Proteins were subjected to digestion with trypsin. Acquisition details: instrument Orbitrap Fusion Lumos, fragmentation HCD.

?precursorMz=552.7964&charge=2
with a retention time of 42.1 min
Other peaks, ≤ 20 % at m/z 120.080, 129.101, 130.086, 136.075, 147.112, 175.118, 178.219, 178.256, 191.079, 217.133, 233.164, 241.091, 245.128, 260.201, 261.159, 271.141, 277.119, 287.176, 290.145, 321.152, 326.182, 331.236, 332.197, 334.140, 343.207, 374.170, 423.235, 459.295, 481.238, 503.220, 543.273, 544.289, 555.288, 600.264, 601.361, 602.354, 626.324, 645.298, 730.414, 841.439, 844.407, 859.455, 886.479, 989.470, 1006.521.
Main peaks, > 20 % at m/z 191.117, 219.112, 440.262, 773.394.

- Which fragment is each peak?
  - imm. F, 120.080
- y(1)+, 175.118
- a(2)+, 191.117
- b(2)+, 219.112
- internal FL-CO, 233.164
- internal FL, 261.159
- y(3)-NH3+, 326.182
- b(3)+, 332.197
- internal FAD, 334.140
- y(3)+, 343.207
- y(4)-NH3+, 423.235
- y(4)+, 440.262
- y(5)+, 555.288
- y(6)+, 626.324
- y(7)+, 773.394
- y(8)+, 886.479

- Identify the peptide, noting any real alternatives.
  AFLFADPPAR
How sure: 99%

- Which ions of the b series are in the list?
  b2 and b3.

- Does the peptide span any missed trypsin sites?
  No.

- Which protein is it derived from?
  Uncharacterized protein (I4F81_007885, A0ACC3C6G3, Pyropia yezoensis), residues 104 to 113; the same sequence is also encoded elsewhere (other genes: 2).

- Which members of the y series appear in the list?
  y1, y3, y4, y5, y6, y7 and y8.